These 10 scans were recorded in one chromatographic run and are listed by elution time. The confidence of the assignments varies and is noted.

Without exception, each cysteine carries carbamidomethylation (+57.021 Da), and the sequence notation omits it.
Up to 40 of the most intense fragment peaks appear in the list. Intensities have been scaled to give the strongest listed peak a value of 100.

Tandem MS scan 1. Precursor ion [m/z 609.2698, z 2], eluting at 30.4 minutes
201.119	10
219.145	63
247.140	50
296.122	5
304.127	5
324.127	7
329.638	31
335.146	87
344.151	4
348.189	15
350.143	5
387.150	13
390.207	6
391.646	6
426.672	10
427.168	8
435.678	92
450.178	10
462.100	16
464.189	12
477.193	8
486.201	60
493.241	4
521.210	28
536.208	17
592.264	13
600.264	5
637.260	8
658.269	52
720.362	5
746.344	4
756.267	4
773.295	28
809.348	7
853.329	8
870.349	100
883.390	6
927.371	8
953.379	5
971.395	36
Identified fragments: a2 at 219.145; b2 at 247.140; int(DHA) at 324.127; y5 2+ at 329.638; y2 at 335.146; b3 at 348.189; int(PDH) at 350.143; y6 2+ at 387.150; y7-H2O 2+ at 426.672; y7-NH3 2+ at 427.168; y7 2+ at 435.678; y3 at 450.178; y8-H2O 2+ at 477.193; y8 2+ at 486.201; y4 at 521.210; int(PDHAD) at 536.208; precursor-H2O 2+ at 600.264; y5 at 658.269; y6-NH3 at 756.267; y6 at 773.295; y7 at 870.349; b8 at 883.390; y8-H2O at 953.379; y8 at 971.395
Interpretation: FVTPDHADCR
Confidence in the match: 0.99
Elemental formula: C51H76N16O17S
Calculated monoisotopic mass: 1216.5295 Da
Explained intensity: 86%
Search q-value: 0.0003

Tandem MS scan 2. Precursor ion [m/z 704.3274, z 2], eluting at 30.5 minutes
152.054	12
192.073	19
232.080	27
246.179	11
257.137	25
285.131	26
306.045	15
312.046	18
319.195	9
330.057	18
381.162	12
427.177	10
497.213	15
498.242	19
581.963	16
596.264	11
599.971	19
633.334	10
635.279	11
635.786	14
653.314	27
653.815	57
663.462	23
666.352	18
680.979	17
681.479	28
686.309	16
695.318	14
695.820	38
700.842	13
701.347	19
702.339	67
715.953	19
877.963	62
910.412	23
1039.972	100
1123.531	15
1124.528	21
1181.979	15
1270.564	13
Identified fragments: y9-H2O 2+ at 497.213; b4 at 498.242; y11 2+ at 635.786; y6 at 686.309; precursor-H2O 2+ at 695.318; precursor-NH3 2+ at 695.820; y8 at 910.412; b10 at 1123.531; y11 at 1270.564
Interpretation: HMKTHSEGKSHE
Confidence in the match: 0.90
Elemental formula: C57H90N20O20S
Calculated monoisotopic mass: 1406.6361 Da
Explained intensity: 18%
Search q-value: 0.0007

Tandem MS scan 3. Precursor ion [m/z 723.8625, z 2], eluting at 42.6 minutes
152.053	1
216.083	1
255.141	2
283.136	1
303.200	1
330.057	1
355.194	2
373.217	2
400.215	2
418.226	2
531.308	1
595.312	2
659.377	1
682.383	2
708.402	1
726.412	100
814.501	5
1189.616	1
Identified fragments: y10 2+ at 595.312; y10 at 1189.616
Interpretation: EQPELQVQYQGK
Confidence in the match: 0.60
Other possibilities: none of these (prob. 0.40)

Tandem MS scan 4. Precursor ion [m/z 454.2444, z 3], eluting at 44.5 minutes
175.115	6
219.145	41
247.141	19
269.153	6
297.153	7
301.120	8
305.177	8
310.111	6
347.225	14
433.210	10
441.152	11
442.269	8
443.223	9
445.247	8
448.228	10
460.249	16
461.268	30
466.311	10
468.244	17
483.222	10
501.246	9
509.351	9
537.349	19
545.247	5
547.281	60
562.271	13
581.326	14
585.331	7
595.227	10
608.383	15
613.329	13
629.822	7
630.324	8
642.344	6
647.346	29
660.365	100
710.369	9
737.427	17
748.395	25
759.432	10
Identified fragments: b3-NH3 at 297.153; y3 at 347.225; b4 at 443.223; y4 at 461.268; b5-NH3 at 483.222; int(WNSL) at 501.246; a6 at 585.331; b6 at 613.329; y5-NH3 at 630.324; y5 at 647.346; y6 at 748.395
Interpretation: KANEGLTWNSLK
Confidence in the match: 0.90
Elemental formula: C60H97N17O19
Calculated monoisotopic mass: 1359.7147 Da
Explained intensity: 25%
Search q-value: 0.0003

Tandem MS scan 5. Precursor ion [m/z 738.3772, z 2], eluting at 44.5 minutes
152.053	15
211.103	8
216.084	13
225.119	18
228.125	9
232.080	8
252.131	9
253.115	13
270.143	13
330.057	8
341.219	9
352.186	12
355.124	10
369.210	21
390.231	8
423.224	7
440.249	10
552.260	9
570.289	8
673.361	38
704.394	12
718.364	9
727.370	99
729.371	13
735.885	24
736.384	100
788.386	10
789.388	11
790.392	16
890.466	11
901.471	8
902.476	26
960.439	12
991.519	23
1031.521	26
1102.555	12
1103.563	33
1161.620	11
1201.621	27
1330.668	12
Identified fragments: b4-NH3 at 355.124; y3 at 390.231; y6 at 704.394; precursor-H2O 2+ at 729.371; y7 at 890.466; y8 at 991.519; y10 at 1161.620
Interpretation: ANEGLTWNSLKDK
Confidence in the match: 0.90
Elemental formula: C64H102N18O22
Calculated monoisotopic mass: 1474.7416 Da
Explained intensity: 12%
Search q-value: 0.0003

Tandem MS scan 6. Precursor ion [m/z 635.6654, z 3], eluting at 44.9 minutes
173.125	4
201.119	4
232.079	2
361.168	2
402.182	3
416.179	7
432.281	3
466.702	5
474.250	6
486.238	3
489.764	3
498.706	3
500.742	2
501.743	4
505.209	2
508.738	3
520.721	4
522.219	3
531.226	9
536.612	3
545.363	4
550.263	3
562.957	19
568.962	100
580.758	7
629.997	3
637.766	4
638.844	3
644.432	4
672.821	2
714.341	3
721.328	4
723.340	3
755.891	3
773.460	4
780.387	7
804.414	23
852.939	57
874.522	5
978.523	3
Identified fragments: int(GQTE) at 416.179; y4 at 432.281; y15 3+ at 536.612; y5 at 545.363; y16 3+ at 568.962; precursor-NH3 3+ at 629.997; y6 at 644.432; y14 2+ at 755.891; y15 2+ at 804.414; y16 2+ at 852.939; y8 at 874.522
Interpretation: VTPPGPHCGQTEVIATLK
Confidence in the match: 0.90
Elemental formula: C83H137N23O26S
Calculated monoisotopic mass: 1903.9826 Da
Explained intensity: 63%
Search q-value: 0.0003

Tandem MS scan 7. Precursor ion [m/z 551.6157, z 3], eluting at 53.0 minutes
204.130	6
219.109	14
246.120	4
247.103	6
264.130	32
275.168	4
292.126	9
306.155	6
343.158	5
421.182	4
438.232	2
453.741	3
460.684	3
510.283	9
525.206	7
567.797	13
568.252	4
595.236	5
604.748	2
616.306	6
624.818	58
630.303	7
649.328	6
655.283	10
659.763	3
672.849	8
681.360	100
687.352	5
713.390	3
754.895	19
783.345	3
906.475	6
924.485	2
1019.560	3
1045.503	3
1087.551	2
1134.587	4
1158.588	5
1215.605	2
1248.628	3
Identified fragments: y8 2+ at 453.741; y9 2+ at 510.283; y10 2+ at 567.797; y8 at 906.475; y9 at 1019.560; y10 at 1134.587
Interpretation: FKNEDLTDELSLTK
Confidence in the match: 0.60
Other possibilities: none of these (prob. 0.40)

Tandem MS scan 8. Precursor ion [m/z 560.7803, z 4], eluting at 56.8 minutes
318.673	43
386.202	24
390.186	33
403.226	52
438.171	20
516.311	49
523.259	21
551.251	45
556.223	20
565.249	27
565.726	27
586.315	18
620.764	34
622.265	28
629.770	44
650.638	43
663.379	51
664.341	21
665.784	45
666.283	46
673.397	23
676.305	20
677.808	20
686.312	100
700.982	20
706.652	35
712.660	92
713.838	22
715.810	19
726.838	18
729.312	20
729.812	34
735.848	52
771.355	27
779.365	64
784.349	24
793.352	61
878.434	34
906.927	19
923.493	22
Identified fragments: b4 at 386.202; b6 at 586.315; y13 2+ at 713.838; y14 2+ at 771.355; y16 2+ at 878.434
Interpretation: KADAVTLDGGMVFEAGRDPYK
Confidence in the match: 0.90
Elemental formula: C98H154N26O32S
Calculated monoisotopic mass: 2239.0943 Da
Explained intensity: 9%
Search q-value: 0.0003

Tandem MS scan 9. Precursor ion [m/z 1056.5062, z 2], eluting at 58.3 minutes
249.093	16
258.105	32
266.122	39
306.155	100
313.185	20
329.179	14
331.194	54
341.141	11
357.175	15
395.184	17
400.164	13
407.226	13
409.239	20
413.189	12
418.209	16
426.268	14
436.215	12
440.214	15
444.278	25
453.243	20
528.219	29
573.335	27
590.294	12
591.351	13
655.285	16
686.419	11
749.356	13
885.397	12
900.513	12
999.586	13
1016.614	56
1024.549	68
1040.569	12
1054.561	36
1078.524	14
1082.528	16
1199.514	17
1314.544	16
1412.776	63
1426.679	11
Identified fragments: b3 at 258.105; a4 at 329.179; b4 at 357.175; y3 at 407.226; b5-H2O at 440.214; y9 at 1082.528; y13 at 1426.679
Interpretation: ADAVTLDGGMVFEAGRDPYK
Confidence in the match: 0.90
Elemental formula: C92H142N24O31S
Calculated monoisotopic mass: 2110.9994 Da
Explained intensity: 12%
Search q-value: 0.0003

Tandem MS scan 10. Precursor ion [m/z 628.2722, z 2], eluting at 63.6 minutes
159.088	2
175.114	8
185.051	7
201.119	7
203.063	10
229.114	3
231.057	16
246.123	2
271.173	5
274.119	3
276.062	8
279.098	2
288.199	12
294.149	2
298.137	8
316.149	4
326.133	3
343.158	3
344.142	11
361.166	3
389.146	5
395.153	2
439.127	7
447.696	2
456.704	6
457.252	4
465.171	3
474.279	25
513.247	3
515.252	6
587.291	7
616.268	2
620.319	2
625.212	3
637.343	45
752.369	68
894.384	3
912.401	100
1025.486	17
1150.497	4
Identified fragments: a2 at 203.063; b2 at 231.057; y2-NH3 at 271.173; int(LC) at 274.119; int(CD) at 276.062; int(DY) at 279.098; y2 at 288.199; a3 at 316.149; b3-H2O at 326.133; b3 at 344.142; int(DLC) at 389.146; int(CDY) at 439.127; y6-H2O 2+ at 447.696; y6 2+ at 456.704; y3-NH3 at 457.252; int(DYW) at 465.171; y3 at 474.279; y7 2+ at 513.247; y4-NH3 at 620.319; y4 at 637.343; y5 at 752.369; y6-H2O at 894.384; y6 at 912.401; y7 at 1025.486
Interpretation: DDLCDYWIR
Confidence in the match: 0.99
Elemental formula: C55H78N14O18S
Calculated monoisotopic mass: 1254.5339 Da
Explained intensity: 84%
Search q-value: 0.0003

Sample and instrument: Protease for the digest: trypsin. What were the spectra measured on? impact II.